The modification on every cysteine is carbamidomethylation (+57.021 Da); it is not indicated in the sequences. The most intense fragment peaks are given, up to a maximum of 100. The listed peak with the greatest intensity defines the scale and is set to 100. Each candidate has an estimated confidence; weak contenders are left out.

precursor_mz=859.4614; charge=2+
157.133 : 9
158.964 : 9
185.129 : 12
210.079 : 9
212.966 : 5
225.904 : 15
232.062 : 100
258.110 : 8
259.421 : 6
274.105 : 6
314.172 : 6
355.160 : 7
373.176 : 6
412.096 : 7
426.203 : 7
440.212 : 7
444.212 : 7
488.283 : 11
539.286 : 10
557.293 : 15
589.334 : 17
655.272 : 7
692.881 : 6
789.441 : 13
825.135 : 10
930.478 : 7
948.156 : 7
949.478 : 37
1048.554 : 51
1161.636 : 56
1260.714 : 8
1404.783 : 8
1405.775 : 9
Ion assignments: 488.283 y5, 589.334 y6 +T, 789.441 y8 +TV, 949.478 y9 +C, 1048.554 y10 +V, 1161.636 y11 +I, 1260.714 y12 +V, 185.129 b2 +IA, 314.172 b3 +E, 557.293 b6 +GSV, 440.212 b5-18, 539.286 b6-18, 157.133 a2, 258.110 internal-AEG, 274.105 internal-EGS
Match: IAEGSVIVCTVTGNGLK
Confidence in the match: confident
Not ruled out: none
PTMs: only the fixed ones
Chemical formula: C73H128N20O25S
Calculated mass: 1716.9080 Da
Precursor mass error: +0.1 ppm
Matched intensity: 54%
Cleavages seen: 9 of 16
Residues the ladder does not order: I1-A2, G4-S5, T10-V11, G13-K17

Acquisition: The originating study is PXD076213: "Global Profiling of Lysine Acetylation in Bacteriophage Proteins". Proteolysis: trypsin. Run on Q Exactive HF, fragmented with HCD.